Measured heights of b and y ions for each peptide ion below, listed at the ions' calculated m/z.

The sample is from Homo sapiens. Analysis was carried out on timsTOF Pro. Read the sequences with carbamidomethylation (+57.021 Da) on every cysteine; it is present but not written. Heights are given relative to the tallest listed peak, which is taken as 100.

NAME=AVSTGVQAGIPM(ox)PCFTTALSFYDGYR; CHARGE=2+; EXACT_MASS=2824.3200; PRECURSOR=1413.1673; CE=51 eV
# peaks
338.182 = 72% <y2+>
359.193 = 56% <b4+>
395.204 = 91% <y3+>
416.214 = 64% <b5+>
510.231 = 65% <y4+>
515.282 = 56% <b6+>
643.341 = 42% <b7+>
673.294 = 14% <y5+>
714.378 = 56% <b8+>
771.400 = 46% <b9+>
820.362 = 58% <y6+>
884.484 = 100% <b10+>
907.394 = 44% <y7+>
981.536 = 50% <b11+>
1020.479 = 30% <y8+>
1091.516 = 24% <y9+>
1192.563 = 14% <y10+>

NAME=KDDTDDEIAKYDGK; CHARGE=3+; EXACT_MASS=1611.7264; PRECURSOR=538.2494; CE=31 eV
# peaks
204.134 = 57% <y2+>
319.161 = 43% <y3+>
341.182 = 44% <y6++>
359.156 = 11% <b3+>
397.724 = 39% <y7++>
460.204 = 31% <b4+>
462.245 = 37% <y8++>
482.225 = 100% <y4+>
519.759 = 52% <y9++>
566.262 = 27% <b10++>
575.231 = 45% <b5+>
577.272 = 39% <y10++>
610.320 = 72% <y5+>
681.357 = 36% <y6+>
685.310 = 38% <y12++>
690.258 = 47% <b6+>
705.307 = 47% <b12++>
742.823 = 45% <y13++>
794.441 = 29% <y7+>
819.300 = 43% <b7+>
923.483 = 12% <y8+>
932.384 = 11% <b8+>
1003.421 = 13% <b9+>
1038.510 = 22% <y9+>
1153.537 = 42% <y10+>

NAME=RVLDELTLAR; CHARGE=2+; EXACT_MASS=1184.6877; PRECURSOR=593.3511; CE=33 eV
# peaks
246.156 = 32% <y2+>
256.177 = 30% <b2+>
359.240 = 20% <y3+>
369.261 = 28% <b3+>
460.288 = 35% <y4+>
484.288 = 100% <b4+>
573.372 = 29% <y5+>
613.330 = 46% <b5+>
702.414 = 55% <y6+>
726.414 = 46% <b6+>
817.441 = 29% <y7+>
827.462 = 25% <b7+>
930.525 = 33% <y8+>
940.546 = 62% <b8+>
1011.583 = 17% <b9+>
1029.594 = 40% <y9+>

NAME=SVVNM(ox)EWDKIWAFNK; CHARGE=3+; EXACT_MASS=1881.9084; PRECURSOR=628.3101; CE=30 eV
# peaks
261.156 = 54% <y2+>
286.176 = 41% <b3+>
333.174 = 8% <y5++>
408.224 = 30% <y3+>
453.763 = 31% <y7++>
479.261 = 51% <y4+>
604.317 = 13% <y9++>
609.795 = 62% <b10++>
665.341 = 55% <y5+>
668.838 = 15% <y10++>
676.297 = 28% <b6+>
702.834 = 32% <b11++>
742.356 = 32% <y11++>
778.425 = 34% <y6+>
799.377 = 49% <y12++>
848.911 = 100% <y13++>
862.376 = 37% <b7+>
898.445 = 23% <y14++>
906.520 = 41% <y7+>
1021.547 = 16% <y8+>
1218.582 = 14% <b10+>

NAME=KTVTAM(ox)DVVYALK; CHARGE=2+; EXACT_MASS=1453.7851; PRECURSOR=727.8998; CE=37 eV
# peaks
230.150 = 18% <b2+>
260.197 = 99% <y2+>
329.218 = 58% <b3+>
331.234 = 49% <y3+>
430.266 = 81% <b4+>
494.297 = 100% <y4+>
501.303 = 25% <b5+>
593.366 = 48% <y5+>
648.339 = 14% <b6+>
692.434 = 42% <y6+>
763.365 = 32% <b7+>
807.461 = 23% <y7+>
862.434 = 41% <b8+>
954.496 = 43% <y8+>
961.502 = 31% <b9+>
1025.534 = 24% <y9+>
1124.566 = 16% <b10+>
1126.581 = 40% <y10+>
1195.603 = 19% <b11+>
1225.650 = 13% <y11+>
1308.687 = 18% <b12+>
1326.697 = 13% <y12+>

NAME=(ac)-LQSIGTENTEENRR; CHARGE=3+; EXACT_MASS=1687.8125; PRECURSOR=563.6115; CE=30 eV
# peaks
284.160 = 25% <b2+>
371.193 = 13% <b3+>
402.702 = 23% <y6++>
445.263 = 15% <y3+>
459.723 = 48% <y7++>
484.277 = 7% <b4+>
524.244 = 17% <y8++>
574.306 = 15% <y4+>
574.768 = 15% <y9++>
603.279 = 67% <y10++>
659.821 = 33% <y11++>
703.337 = 100% <y12++>
703.348 = 43% <y5+>
767.366 = 41% <y13++>
804.396 = 15% <y6+>
1047.481 = 16% <y8+>
1148.529 = 13% <y9+>
1318.635 = 3% <y11+>

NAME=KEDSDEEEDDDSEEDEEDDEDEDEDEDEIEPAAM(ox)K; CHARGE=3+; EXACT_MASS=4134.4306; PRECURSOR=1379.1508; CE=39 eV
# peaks
436.222 = 46% <y4+>
533.275 = 100% <y5+>
575.231 = 48% <b5+>
662.318 = 54% <y6+>
833.316 = 22% <b7+>
962.359 = 31% <b8+>
1070.851 = 46% <b18++>
1263.541 = 41% <y11+>
1372.434 = 42% <b23++>
1415.007 = 46% <y24++>
1616.504 = 34% <b27++>

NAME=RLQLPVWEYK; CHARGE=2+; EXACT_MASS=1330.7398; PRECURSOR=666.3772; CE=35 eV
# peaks
310.176 = 50% <y2+>
398.251 = 27% <b3+>
439.219 = 44% <y3+>
511.335 = 71% <b4+>
608.388 = 22% <b5+>
625.298 = 33% <y4+>
707.456 = 100% <b6+>
724.366 = 23% <y5+>
821.419 = 5% <y6+>
893.536 = 58% <b7+>
934.503 = 19% <y7+>
1022.578 = 40% <b8+>
1185.641 = 33% <b9+>

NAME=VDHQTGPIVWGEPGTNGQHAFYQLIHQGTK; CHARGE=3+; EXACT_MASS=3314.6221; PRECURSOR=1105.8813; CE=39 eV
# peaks
480.220 = 38% <b4+>
570.299 = 99% <y5+>
581.268 = 100% <b5+>
638.289 = 71% <b6+>
653.351 = 63% <y11++>
796.468 = 14% <y7+>
848.426 = 25% <b8+>
947.495 = 33% <b9+>
999.003 = 70% <y18++>
1005.974 = 46% <b19++>
1092.035 = 12% <y20++>
1115.027 = 33% <b21++>
1133.574 = 69% <b10+>
1185.075 = 12% <y21++>
1234.658 = 55% <y10+>
1319.638 = 73% <b12+>
1339.677 = 57% <y24++>
1368.188 = 75% <y25++>

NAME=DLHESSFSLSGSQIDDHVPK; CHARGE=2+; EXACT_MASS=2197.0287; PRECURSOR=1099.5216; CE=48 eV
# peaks
244.166 = 64% <y2+>
366.177 = 78% <b3+>
480.293 = 89% <y4+>
495.220 = 60% <b4+>
582.252 = 66% <b5+>
595.320 = 99% <y5+>
669.284 = 29% <b6+>
710.347 = 13% <y6+>
816.352 = 76% <b7+>
823.431 = 27% <y7+>
903.384 = 46% <b8+>
951.489 = 100% <y8+>
1016.468 = 57% <b9+>
1038.521 = 13% <y9+>
1095.543 = 43% <y10+>
1103.500 = 12% <b10+>
1160.522 = 12% <b11+>
1182.575 = 40% <y11+>
1295.659 = 30% <y12+>
1382.691 = 35% <y13+>

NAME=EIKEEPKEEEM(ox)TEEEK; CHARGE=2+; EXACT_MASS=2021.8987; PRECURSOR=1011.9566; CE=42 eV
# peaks
405.198 = 41% <y3+>
500.271 = 88% <b4+>
629.314 = 81% <b5+>
911.366 = 19% <y7+>
1394.599 = 61% <y11+>
1523.642 = 100% <y12+>

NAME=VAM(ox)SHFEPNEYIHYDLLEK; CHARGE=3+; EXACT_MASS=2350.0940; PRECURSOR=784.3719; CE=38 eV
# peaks
276.155 = 34% <y2+>
318.148 = 37% <b3+>
389.239 = 25% <y3+>
405.180 = 37% <b4+>
458.205 = 56% <b8++>
459.240 = 65% <y7++>
502.324 = 28% <y4+>
515.227 = 27% <b9++>
515.782 = 90% <y8++>
542.239 = 12% <b5+>
579.748 = 100% <b10++>
597.314 = 40% <y9++>
617.350 = 57% <y5+>
661.280 = 46% <b11++>
661.835 = 55% <y10++>
689.308 = 27% <b6+>
767.383 = 23% <y12++>
780.414 = 47% <y6+>
786.351 = 34% <b13++>
818.350 = 31% <b7+>
831.904 = 71% <y13++>
905.438 = 15% <y14++>
917.473 = 31% <y7+>
925.396 = 35% <b15++>
973.968 = 39% <y15++>
981.938 = 34% <b16++>
1017.484 = 39% <y16++>
1029.446 = 27% <b9+>
1030.557 = 22% <y8+>
1038.480 = 30% <b17++>
1103.001 = 21% <b18++>
1126.520 = 33% <y18++>
1158.488 = 23% <b10+>
1193.620 = 23% <y9+>
1321.552 = 26% <b11+>
1434.636 = 15% <b12+>